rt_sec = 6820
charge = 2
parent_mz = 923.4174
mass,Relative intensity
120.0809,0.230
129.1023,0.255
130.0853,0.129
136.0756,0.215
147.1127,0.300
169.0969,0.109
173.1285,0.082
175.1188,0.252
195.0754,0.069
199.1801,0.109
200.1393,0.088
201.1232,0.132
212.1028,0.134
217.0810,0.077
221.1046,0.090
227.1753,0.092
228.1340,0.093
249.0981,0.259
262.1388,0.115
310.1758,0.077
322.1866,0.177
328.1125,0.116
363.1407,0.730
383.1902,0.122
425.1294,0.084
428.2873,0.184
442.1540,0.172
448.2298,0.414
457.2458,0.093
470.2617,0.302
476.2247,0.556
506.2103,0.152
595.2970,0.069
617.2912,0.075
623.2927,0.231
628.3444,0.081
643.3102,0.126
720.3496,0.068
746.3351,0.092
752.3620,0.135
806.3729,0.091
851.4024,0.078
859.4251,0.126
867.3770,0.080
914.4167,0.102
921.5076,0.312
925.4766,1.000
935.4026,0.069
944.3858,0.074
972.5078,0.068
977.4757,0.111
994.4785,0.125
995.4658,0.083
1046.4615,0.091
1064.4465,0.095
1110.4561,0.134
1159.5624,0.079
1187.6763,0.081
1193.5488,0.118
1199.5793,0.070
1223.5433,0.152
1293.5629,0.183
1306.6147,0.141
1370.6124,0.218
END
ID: (pyro)-QHNIFLDQM(ox)TIDEDK
Match probability: 0.99
Chemical formula: C79H120N20O29S; Monoisotopic mass: 1844.8251 Da; Precursor mass error: -2.6 ppm; Cleavages seen: 10 of 14; From protein: Kinesin-like protein KIF11 (KIF11, P52732); Protein positions: 876-890; Protein's organism: Homo sapiens; Residues the ladder does not order: Q1-H2, M9-I11, D12-E13
What each peak is: b3 = 363.14, b4 = 476.22, a4 = 448.23, y1 = 147.11, b2 = 249.10, y1-H2O = 129.10, b5 = 623.29, imm. F = 120.08, y11 = 1370.61, y10 = 1223.54, y4 = 506.21, y11-CH4SO = 1306.61, y9 = 1110.46, y1-NH3 = 130.09, y2 = 262.14, prec-H2O 2+ = 914.42, y9-CH4SO = 1046.46, a2 = 221.10, y7 = 867.38, b7 = 851.40, a5 = 595.30

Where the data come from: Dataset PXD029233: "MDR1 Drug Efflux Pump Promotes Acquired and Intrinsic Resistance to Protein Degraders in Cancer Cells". Taxonomy: Homo sapiens. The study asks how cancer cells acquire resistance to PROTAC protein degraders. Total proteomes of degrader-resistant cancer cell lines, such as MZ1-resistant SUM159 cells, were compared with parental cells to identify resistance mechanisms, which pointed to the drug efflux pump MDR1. The peptides come from proteins digested with trypsin. Note that fragmentation was by HCD.